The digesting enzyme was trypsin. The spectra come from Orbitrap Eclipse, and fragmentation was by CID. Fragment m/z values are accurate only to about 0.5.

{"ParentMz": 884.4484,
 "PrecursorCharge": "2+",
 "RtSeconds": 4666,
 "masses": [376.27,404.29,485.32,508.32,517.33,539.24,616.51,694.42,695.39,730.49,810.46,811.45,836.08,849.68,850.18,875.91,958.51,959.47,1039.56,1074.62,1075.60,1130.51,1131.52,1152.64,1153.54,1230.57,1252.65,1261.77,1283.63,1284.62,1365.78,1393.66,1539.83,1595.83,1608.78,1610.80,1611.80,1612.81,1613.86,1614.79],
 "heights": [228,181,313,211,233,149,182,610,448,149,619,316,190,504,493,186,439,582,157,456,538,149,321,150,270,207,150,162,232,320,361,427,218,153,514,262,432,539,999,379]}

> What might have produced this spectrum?
1) [+304.2071]-AYVGDSIASDFYR [0.99]

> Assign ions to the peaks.
376.27  b(1)
485.32  y(3)
539.24  b(2)
810.46  b(5)
811.45  b(5) isotope
958.51  y(8)
1130.51  y(10)
1283.63  b(10)